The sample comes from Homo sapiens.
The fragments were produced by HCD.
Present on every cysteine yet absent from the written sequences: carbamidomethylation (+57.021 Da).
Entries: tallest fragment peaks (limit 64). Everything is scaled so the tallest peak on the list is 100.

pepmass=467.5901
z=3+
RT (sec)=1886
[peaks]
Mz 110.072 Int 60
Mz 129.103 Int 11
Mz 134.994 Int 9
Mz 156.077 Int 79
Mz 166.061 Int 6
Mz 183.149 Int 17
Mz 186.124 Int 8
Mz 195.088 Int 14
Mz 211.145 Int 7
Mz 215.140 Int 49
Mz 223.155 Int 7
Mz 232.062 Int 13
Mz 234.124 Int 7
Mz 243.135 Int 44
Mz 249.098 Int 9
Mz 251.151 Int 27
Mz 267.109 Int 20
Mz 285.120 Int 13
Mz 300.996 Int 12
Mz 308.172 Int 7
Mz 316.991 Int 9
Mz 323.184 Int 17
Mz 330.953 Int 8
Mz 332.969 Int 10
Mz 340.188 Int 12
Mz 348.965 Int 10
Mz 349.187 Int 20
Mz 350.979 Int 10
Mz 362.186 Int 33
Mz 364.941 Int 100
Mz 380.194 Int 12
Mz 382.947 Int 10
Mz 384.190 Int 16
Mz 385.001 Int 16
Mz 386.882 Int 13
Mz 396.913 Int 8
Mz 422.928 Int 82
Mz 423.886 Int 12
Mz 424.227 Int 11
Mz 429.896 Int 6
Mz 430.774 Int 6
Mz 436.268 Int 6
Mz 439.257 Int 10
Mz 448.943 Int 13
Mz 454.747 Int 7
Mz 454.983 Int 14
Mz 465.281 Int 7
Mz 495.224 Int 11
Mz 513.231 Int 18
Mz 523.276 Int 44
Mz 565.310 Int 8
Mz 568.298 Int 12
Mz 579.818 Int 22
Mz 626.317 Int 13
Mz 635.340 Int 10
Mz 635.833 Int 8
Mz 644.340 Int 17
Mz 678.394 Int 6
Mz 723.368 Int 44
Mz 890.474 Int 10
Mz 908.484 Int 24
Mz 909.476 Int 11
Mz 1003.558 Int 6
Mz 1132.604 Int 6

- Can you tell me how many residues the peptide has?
  Residues: 12.

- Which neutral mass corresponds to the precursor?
  It comes to 1399.748 Da, via (m/z − 1.00728) × 3.

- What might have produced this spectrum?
  IELHGKPIEVEH
How sure: very strong, 99%

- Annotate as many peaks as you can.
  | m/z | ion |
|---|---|
| 156.077 | y1 +H |
| 285.120 | y2 +E |
| 384.190 | y3 +V |
| 513.231 | y4 +E |
| 626.317 | y5 +I |
| 723.368 | y6 +P |
| 362.186 | y6²⁺ |
| 908.484 | y8 +GK |
| 454.747 | y8²⁺ |
| 523.276 | y9²⁺ +H |
| 349.187 | y9³⁺ |
| 579.818 | y10²⁺ +L |
| 386.882 | y10³⁺ |
| 644.340 | y11²⁺ +E |
| 429.896 | y11³⁺ |
| 243.135 | b2 +IE |
| 678.394 | b6 |
| 267.109 | y2-H2O |
| 495.224 | y4-H2O |
| 890.474 | y8-H2O |
| 635.340 | y11-H2O²⁺ |
| 635.833 | y11-NH3²⁺ |
| 215.140 | a2 |
| 183.149 | internal PI-CO |
| 186.124 | internal GK |
| 195.088 | internal HG |
| 211.145 | internal PI |
| 223.155 | internal LH-CO |
| 251.151 | internal LH |
| 308.172 | internal LHG |
| 323.184 | internal HGK |
| 340.188 | internal PIE |
| 380.194 | internal ELH |
| 436.268 | internal LHGK |
| 439.257 | internal PIEV |
| 568.298 | internal PIEVE |
| 110.072 | imm H |